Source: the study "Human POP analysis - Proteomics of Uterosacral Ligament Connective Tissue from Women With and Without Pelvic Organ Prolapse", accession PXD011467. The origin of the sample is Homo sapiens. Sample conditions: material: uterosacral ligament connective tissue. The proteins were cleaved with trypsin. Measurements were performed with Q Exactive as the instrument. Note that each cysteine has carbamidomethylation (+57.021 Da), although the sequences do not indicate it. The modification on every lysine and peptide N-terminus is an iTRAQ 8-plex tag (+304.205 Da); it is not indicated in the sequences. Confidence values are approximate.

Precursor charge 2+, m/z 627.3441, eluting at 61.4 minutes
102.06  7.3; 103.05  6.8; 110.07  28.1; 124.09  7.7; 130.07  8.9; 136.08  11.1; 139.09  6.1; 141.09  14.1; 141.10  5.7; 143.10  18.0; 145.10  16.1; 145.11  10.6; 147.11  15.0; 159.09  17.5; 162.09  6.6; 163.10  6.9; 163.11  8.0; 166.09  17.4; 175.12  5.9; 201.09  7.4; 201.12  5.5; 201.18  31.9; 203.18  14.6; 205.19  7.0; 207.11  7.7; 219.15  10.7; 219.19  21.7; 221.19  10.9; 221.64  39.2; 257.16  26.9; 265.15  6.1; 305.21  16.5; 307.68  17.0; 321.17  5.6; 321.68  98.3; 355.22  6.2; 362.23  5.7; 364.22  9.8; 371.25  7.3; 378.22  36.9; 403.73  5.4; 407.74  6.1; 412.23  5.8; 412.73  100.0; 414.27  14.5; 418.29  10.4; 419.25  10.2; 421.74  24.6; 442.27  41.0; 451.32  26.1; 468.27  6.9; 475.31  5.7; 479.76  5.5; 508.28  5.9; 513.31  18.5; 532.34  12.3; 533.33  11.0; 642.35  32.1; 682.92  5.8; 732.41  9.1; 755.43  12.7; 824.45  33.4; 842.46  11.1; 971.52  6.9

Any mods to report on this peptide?
None to report.

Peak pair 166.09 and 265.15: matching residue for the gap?
A residue mass of 99.07, that of valine (V), matches the observed gap of 99.06.

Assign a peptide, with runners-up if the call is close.
HAELSFVF
Reliability: 99%

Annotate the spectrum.
- 166.09: y(1)
- 265.15: y(2)
- 442.27: b(1)
- 513.31: b(2)
- 642.35: b(3)
- 755.43: b(4)
- 378.22: b(4)++
- 842.46: b(5)
- 421.74: b(5)++
- 824.45: b(5)-H2O
- 412.73: b(5)-H2O++
- 971.52: b(6)-H2O
- 414.27: a(1)
- 102.06: Imm-E
- 110.07: Imm-H
- 305.21: whole tag

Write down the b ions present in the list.
b1, b2, b3, b4 and b5.

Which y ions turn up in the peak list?
y1 and y2.

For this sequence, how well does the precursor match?
Calculated m/z: 627.3452; error: -1.8 ppm.

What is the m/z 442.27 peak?
It is b(1) at m/z 442.27: the first residue (H), charge 1+.